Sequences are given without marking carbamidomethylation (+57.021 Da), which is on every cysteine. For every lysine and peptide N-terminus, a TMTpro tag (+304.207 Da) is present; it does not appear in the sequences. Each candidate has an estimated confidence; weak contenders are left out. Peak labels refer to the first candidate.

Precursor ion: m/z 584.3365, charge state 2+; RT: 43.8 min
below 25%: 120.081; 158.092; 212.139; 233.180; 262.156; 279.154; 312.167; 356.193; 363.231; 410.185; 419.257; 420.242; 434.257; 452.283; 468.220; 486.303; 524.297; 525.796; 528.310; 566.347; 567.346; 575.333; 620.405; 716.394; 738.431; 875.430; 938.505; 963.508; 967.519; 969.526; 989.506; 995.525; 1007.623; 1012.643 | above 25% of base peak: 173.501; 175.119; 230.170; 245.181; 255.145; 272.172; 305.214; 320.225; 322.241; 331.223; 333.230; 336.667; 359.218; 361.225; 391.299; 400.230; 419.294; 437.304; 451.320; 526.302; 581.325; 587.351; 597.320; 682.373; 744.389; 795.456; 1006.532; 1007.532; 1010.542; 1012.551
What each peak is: 120.081 = Imm-F | 158.092 = y1-NH3 | 175.119 = y1 | 255.145 = y2-NH3 | 272.172 = y2 | 305.214 = whole tag | 356.193 = y3-NH3 | 452.283 = b1 | 486.303 = y4 | 575.333 = p-H2O 2+ | 581.325 = b2 | 587.351 = y5 | 682.373 = b3 | 716.394 = y6 | 795.456 = b4
Assignment: FETLTPR (99%)
Molecular formula: C47[13C]7H87N11[15N]2O15 | Mass error: -3.1 ppm | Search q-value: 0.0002 | Source protein: Dual E2 ubiquitin-conjugating enzyme/E3 ubiquitin-protein ligase BIRC6 (Birc6, A0A0G2JZ53) | Taxon: Rattus norvegicus

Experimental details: organism=Rattus norvegicus. Recorded for this sample: material: whole brain. The digesting enzyme was trypsin. Instrument: Orbitrap Fusion (fragmentation by HCD).